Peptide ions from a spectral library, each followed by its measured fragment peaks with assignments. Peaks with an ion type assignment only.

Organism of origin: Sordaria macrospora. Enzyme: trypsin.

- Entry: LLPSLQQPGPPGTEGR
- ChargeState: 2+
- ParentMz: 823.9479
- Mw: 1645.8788
157.097   1 (internal PS-CO)
167.081   3 (internal PS-H2O)
173.129   3 (internal SL-CO)
175.120   2 (y(1))
185.091   5 (internal PS)
199.180   7 (a(2))
201.123   3 (internal SL)
227.175   4 (b(2))
232.140   5 (y(2))
242.149   2 (internal LQ)
257.124   3 (internal QQ)
280.164   6 (internal LPS-H2O)
298.175   4 (internal LPS)
370.209   2 (internal LQQ)
411.261   2 (b(4))
426.234   11 (internal PSLQ)
434.223   1 (y(9)²⁺)
519.254   3 (y(5))
524.345   1 (b(5))
554.292   14 (internal PSLQQ)
616.302   2 (y(6))
701.858   2 (y(14)-H2O²⁺)
702.350   4 (y(14)-NH3²⁺)
710.861   21 (y(14)²⁺)
713.355   9 (y(7))
767.399   1 (y(15)²⁺)
770.375   6 (y(8))
780.468   3 (b(7))
850.409   2 (y(9)-NH3)
867.435   100 (y(9))
977.478   2 (y(10)-H2O)
978.462   7 (y(10)-NH3)
995.488   15 (y(10))
1105.533   1 (y(11)-H2O)
1106.526   6 (y(11)-NH3)
1123.537   10 (y(11))
1236.622   4 (y(12))
1323.659   4 (y(13))
1420.718   13 (y(14))
P(correct): 99%

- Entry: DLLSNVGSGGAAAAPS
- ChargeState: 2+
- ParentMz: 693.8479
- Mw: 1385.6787
169.097   3 (internal AP)
185.092   1 (y(2)-H2O)
201.124   6 (a(2))
203.103   100 (y(2))
229.118   9 (b(2))
274.139   6 (y(3))
342.204   3 (b(3))
429.233   1 (b(4))
624.328   2 (b(6)-H2O)
625.316   2 (b(6)-NH3)
642.344   8 (b(6))
900.447   1 (b(10))
954.455   1 (b(11)-NH3)
971.471   3 (b(11))
1042.513   2 (b(12))
P(correct): 99%

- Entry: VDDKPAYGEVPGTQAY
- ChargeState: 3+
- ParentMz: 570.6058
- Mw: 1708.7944
136.076   69 (immonium Y)
141.066   5 (internal GT-H2O)
155.082   23 (internal PG)
159.076   3 (internal GT)
169.097   9 (internal PA)
172.108   2 (internal QA-CO)
182.081   100 (y(1))
187.071   5 (internal GE)
187.107   7 (a(2))
200.103   2 (internal QA)
212.103   9 (internal TQ-H2O)
215.102   10 (b(2))
230.114   8 (internal TQ)
238.118   42 (internal PGT-H2O)
244.128   6 (internal DK)
253.118   30 (y(2))
256.129   21 (internal PGT)
286.140   2 (internal GEV)
301.150   2 (internal TQA)
330.130   3 (b(3))
332.160   6 (internal PAY)
350.132   3 (internal YGE)
363.166   5 (y(3)-H2O)
384.187   29 (internal PGTQ)
440.215   2 (b(4)-H2O)
455.223   23 (internal PGTQA)
458.224   4 (b(4))
488.226   5 (b(9)²⁺)
518.223   20 (internal PAYGE)
537.759   2 (b(10)²⁺)
619.272   3 (y(6)-NH3)
626.312   8 (b(6))
636.300   32 (y(6))
789.377   12 (b(7))
846.394   9 (b(8))
947.447   4 (a(9))
957.428   9 (b(9)-H2O)
975.441   74 (b(9))
1056.497   6 (b(10)-H2O)
1074.510   68 (b(10))
1311.625   4 (b(13)-H2O)
P(correct): 99%

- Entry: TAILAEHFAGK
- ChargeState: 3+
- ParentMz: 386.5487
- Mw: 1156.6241
84.043   7 (immonium E-H2O)
84.081   9 (immonium K-NH3)
86.097   100 (immonium L/I)
102.055   1 (immonium E)
110.072   10 (immonium H)
120.081   3 (immonium F)
129.102   8 (y(1)-H2O)
130.086   4 (y(1)-NH3)
145.097   64 (a(2))
147.113   6 (y(1))
155.082   2 (b(2)-H2O)
157.133   22 (internal AI-CO)
173.092   28 (b(2))
185.128   13 (internal AI)
199.180   36 (internal IL-CO)
201.085   1 (internal AE)
204.134   7 (y(2))
227.175   10 (internal IL)
249.098   2 (internal EH-H2O)
257.140   2 (internal HF-CO)
267.109   3 (internal EH)
275.171   4 (y(3))
280.153   3 (y(5)²⁺)
285.134   5 (internal HF)
286.178   1 (b(3))
335.668   1 (y(6)-H2O²⁺)
338.146   9 (internal AEH)
356.169   1 (internal HFA)
380.192   7 (y(7)²⁺)
414.174   2 (internal EHF)
422.240   15 (y(4))
436.734   13 (y(8)²⁺)
451.229   2 (internal LAEH)
485.213   7 (internal AEHF)
559.297   14 (y(5))
670.324   5 (y(6)-H2O)
688.338   19 (y(6))
759.377   43 (y(7))
872.465   19 (y(8))
P(correct): 99%